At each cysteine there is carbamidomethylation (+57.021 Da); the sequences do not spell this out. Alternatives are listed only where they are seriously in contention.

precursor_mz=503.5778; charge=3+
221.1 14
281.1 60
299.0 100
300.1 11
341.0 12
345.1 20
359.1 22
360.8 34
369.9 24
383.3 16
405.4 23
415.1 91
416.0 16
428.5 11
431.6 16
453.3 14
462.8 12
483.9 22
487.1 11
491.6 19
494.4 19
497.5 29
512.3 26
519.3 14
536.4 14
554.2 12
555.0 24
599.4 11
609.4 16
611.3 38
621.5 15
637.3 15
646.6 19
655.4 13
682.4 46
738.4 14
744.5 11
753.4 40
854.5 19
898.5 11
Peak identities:
- y3 +HAR, 383.3
- y4 +E, 512.3
- y5 +V, 611.3
- y6 +A, 682.4
- y7 +A, 753.4
- y8 +T, 854.5
- b6, 453.3
- b7 +T, 554.2
- b8 +T, 655.4
- b11 +TAA, 898.5
- b8-H2O, 637.3
- b9-H2O++, 369.9
- b10-H2O++, 405.4
- b13-H2O++, 555.0
Call: HGGSGGTTTAAVEHAR - secure, 99%
Modified residues: none
Chemical formula: C60H97N23O23
Monoisotopic mass: 1507.7128 Da
Mass error: -0.8 ppm
Intensity explained: 34%
Bonds covered: 8 of 15
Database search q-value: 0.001
Protein: DENN domain-containing protein 4B isoform X1 (DENND4B, A0ABM5F378)
Location: 1071-1086

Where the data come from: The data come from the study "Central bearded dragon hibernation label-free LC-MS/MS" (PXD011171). Organism(s): Pogona vitticeps. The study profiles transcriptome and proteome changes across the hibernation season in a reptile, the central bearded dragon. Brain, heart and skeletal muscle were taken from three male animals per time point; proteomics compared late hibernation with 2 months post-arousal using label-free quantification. Protein cleavage by trypsin. Data acquired on Orbitrap Fusion Lumos. Fragment m/z values are accurate only to about 0.5.